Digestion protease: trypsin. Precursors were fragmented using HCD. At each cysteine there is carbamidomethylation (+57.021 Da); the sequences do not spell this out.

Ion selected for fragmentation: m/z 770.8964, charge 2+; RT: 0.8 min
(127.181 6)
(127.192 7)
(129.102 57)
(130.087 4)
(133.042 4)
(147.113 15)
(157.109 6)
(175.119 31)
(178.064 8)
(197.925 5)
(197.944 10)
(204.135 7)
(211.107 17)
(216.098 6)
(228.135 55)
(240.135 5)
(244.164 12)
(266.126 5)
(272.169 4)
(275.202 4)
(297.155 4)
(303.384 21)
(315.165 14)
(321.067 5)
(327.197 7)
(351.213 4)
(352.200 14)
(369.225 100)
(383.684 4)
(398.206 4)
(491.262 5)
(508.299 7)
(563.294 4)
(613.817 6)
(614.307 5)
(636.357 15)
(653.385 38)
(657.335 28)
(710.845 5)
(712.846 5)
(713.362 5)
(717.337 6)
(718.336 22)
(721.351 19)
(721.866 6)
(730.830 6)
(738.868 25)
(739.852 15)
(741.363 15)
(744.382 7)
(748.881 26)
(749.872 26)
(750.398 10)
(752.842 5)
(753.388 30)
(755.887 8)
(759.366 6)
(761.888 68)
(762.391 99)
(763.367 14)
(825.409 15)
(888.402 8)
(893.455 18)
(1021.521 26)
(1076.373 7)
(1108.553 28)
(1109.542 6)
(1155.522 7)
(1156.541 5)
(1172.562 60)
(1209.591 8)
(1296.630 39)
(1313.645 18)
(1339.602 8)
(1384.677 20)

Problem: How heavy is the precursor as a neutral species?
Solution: 1539.778 Da, the result of (m/z minus 1.00728) times 2.

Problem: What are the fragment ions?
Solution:
175.119 y1
272.169 y2
369.225 y3
653.385 y5
491.262 y8²⁺
563.294 y10²⁺
613.817 y11²⁺
1313.645 y12
657.335 y12²⁺
721.351 y13²⁺
228.135 b2
315.165 b3
759.366 b8
888.402 b9
1172.562 b11
157.109 y1-H2O
351.213 y3-H2O
352.200 y3-NH3
508.299 y4-NH3
636.357 y5-NH3
893.455 y7-NH3
1021.521 y9-NH3
1108.553 y10-NH3
1209.591 y11-NH3
1296.630 y12-NH3
712.846 y13-NH3²⁺
211.107 b2-NH3
297.155 b3-H2O
398.206 b4-H2O
741.363 b8-H2O
1155.522 b11-NH3
761.888 p-H2O²⁺
762.391 p-NH3²⁺
216.098 internal QS

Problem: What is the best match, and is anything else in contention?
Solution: VQSTSGAQEQRPPR
Probability correct: 99%